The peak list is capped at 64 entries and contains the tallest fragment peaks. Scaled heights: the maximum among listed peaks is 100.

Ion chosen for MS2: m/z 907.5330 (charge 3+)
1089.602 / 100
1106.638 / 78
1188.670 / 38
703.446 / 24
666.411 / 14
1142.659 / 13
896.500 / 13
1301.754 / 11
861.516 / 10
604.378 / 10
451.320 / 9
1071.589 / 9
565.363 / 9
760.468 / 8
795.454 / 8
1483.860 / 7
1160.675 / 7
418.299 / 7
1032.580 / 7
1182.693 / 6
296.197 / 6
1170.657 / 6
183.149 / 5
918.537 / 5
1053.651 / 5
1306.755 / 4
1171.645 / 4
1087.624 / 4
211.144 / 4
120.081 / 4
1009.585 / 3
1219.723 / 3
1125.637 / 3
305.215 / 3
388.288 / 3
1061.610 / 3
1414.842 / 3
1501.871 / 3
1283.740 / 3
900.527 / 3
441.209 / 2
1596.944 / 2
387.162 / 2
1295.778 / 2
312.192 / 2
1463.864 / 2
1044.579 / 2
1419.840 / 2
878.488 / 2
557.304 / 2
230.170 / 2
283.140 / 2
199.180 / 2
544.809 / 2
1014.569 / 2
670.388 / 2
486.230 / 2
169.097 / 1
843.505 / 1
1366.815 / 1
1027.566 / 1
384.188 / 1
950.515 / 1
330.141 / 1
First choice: [TMTpro]-LWVGTGNGVIISIPLTETNK[TMTpro] (prob. 0.99)
Chemical formula: C112[13C]14H208N26[15N]4O35 | Monoisotopic mass: 2719.5769 Da | Precursor error: +0.1 ppm | Intensity explained: 85% | Cleavages seen: 19 of 19 | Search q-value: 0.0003 | From protein: C-Jun-amino-terminal kinase-interacting protein 4 (Spag9, A0A8I6B3N0) | Neutral mass: 2719.577 Da
Peak labels:
1089.602 / 100 [b8+]
1106.638 / 78 [y7+]
1188.670 / 38 [b9+]
703.446 / 24 [b3+]
666.411 / 14 [y3+]
1142.659 / 13 [unassigned]
896.500 / 13 [y5+]
1301.754 / 11 [b10+]
861.516 / 10 [b5+]
604.378 / 10 [b2+]
451.320 / 9 [y1+]
1071.589 / 9 [b8-H2O+]
565.363 / 9 [y2+]
760.468 / 8 [b4+]
795.454 / 8 [y4+]
1483.860 / 7 [b12-H2O+]
1160.675 / 7 [a9+]
418.299 / 7 [b1+]
1032.580 / 7 [b7+]
1182.693 / 6 [unassigned]
296.197 / 6 [unassigned]
1170.657 / 6 [b9-H2O+]
183.149 / 5 [internal IP-CO]
918.537 / 5 [b6+]
1053.651 / 5 [unassigned]
1306.755 / 4 [y9+]
1171.645 / 4 [b9-NH3+]
1087.624 / 4 [unassigned]
211.144 / 4 [internal IP]
120.081 / 4 [unassigned]
1009.585 / 3 [y6+]
1219.723 / 3 [y8+]
1125.637 / 3 [unassigned]
305.215 / 3 [intact tag]
388.288 / 3 [unassigned]
1061.610 / 3 [a8+]
1414.842 / 3 [b11+]
1501.871 / 3 [b12+]
1283.740 / 3 [b10-H2O+]
900.527 / 3 [b6-H2O+]
441.209 / 2 [unassigned]
1596.944 / 2 [b13-H2O+]
387.162 / 2 [unassigned]
1295.778 / 2 [unassigned]
312.192 / 2 [internal PLT]
1463.864 / 2 [unassigned]
1044.579 / 2 [unassigned]
1419.840 / 2 [y10+]
878.488 / 2 [y5-H2O+]
557.304 / 2 [unassigned]
230.170 / 2 [unassigned]
283.140 / 2 [unassigned]
199.180 / 2 [unassigned]
544.809 / 2 [unassigned]
1014.569 / 2 [b7-H2O+]
670.388 / 2 [unassigned]
486.230 / 2 [unassigned]
169.097 / 1 [unassigned]
843.505 / 1 [b5-H2O+]
1366.815 / 1 [unassigned]
1027.566 / 1 [unassigned]
384.188 / 1 [unassigned]
950.515 / 1 [unassigned]
330.141 / 1 [internal GTGN]

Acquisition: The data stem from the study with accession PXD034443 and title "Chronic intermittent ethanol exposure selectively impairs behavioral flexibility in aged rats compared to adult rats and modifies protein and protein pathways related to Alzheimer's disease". Derived from Rattus norvegicus. Experimental condition: material: hippocampus; time: young adult (8 weeks old at start); tmt mix: ethanol gavage and water gavage rats; fraction: 20. Cleavage enzyme: trypsin. MS/MS acquired on Q Exactive HF.